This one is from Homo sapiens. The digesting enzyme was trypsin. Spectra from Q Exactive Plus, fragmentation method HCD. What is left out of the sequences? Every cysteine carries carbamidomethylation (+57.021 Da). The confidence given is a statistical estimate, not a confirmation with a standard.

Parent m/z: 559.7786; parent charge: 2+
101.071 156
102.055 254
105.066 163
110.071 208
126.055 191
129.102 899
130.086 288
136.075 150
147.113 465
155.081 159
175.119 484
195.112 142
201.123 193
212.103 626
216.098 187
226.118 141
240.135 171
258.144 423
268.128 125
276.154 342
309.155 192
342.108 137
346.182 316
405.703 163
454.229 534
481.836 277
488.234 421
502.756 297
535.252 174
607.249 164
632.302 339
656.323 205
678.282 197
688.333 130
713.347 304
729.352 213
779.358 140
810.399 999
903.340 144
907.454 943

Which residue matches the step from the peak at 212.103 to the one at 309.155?
Gap of 97.052 observed, consistent with residue mass 97.053 for proline (P).

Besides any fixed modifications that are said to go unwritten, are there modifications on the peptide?
Nope.

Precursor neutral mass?
1117.543 Da = 2 × (m/z − 1.00728).

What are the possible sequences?
GGPPPGPAPDEK
Confidence: firm

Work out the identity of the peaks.
102.055 is Imm-E; 129.102 is y1-18; 130.086 is y1-17; 147.113 is y1; 155.081 is int(GP); 195.112 is int(PP); 212.103 is b3; 226.118 is int(GPA); 258.144 is y2-18; 276.154 is y2; 309.155 is b4; 405.703 is y8^2+; 454.229 is y9^2+; 488.234 is y4; 502.756 is y10^2+; 535.252 is int(PGPAPD); 656.323 is y6; 713.347 is y7; 810.399 is y8; 907.454 is y9

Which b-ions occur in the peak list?
b3 and b4.

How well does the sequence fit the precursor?
m/z calculated: 559.7775. Resulting error: +2.0 ppm.